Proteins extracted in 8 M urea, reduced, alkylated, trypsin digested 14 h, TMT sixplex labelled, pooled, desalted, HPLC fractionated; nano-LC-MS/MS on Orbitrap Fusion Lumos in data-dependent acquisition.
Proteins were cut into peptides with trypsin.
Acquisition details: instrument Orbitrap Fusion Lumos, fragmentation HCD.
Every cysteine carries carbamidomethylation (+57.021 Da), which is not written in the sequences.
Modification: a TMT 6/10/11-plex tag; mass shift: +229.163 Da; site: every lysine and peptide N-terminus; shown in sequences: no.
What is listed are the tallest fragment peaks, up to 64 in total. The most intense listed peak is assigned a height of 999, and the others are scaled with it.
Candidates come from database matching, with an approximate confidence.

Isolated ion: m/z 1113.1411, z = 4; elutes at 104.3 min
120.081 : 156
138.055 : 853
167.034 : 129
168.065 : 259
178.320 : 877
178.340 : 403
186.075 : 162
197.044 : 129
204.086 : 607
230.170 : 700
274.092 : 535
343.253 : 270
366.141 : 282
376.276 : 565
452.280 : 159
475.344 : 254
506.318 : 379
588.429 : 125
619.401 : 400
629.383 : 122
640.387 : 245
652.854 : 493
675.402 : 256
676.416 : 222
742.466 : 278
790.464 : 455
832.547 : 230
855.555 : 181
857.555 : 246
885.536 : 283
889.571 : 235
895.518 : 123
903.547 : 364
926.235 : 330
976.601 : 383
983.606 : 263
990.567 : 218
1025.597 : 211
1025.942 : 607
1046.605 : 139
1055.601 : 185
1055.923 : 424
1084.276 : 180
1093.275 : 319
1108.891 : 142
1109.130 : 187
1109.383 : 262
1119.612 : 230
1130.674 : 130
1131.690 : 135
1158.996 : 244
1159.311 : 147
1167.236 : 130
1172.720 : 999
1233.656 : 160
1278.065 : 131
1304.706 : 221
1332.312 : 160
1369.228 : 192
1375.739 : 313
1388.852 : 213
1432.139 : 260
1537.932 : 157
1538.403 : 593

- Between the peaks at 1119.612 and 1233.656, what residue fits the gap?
  It works out to 114.044, which fits asparagine (N) (residue mass 114.043).

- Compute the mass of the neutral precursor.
  Computed: 4448.535 Da. Method: (m/z − 1.00728) × 4.

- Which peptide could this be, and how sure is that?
  LYIGNLSENAAPSDLESIFKDAKIPVSGPFLVK
Confidence: 99%
Competing matches: none close

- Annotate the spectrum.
  - 120.08: imm(F)
- 230.17: cleaved tag
- 343.25: b1
- 376.28: y1
- 475.34: y2
- 506.32: b2
- 588.43: y3
- 619.40: b3
- 676.42: b4
- 790.46: b5
- 832.55: y5
- 857.56: y12++
- 885.54: b6-H2O
- 889.57: y6
- 903.55: b6
- 976.60: y7
- 990.57: b7
- 1025.60: y22+++
- 1055.60: b23+++
- 1093.28: b24+++
- 1108.89: precursor-NH3++++
- 1119.61: b8
- 1167.24: y15++
- 1172.72: y9
- 1233.66: b9
- 1304.71: b10
- 1375.74: b11
- 1537.93: y22++